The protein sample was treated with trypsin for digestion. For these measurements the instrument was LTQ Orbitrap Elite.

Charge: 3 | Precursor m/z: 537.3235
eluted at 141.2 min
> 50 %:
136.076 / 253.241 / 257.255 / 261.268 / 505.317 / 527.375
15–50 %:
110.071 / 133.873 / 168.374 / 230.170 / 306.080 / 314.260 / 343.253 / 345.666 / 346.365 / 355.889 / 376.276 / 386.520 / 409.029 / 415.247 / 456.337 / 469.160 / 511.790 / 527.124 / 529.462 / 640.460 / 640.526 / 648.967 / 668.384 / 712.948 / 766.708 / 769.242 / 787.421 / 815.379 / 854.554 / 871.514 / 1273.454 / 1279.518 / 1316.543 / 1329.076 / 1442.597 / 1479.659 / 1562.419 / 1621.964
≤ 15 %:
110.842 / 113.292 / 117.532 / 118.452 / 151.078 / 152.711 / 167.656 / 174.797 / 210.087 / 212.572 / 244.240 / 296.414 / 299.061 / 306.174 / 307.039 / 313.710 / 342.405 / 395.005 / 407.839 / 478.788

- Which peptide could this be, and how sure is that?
  (+229.16)-ILAIASGSYEK(+229.16) - 99%

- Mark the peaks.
  376.276 -> y1, 505.317 -> y2, 668.384 -> y3, 343.253 -> b1, 456.337 -> b2, 527.375 -> b3, 640.460 -> b4, 136.076 -> imm(Y), 230.170 -> tag ion

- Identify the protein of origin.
  Programmed cell death 6-interacting protein (MGAL_10B068196, A0A8B6D9E3), residues 108 to 118.

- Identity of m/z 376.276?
  It is y1 at m/z 376.276: the last residue (K), charge 1+.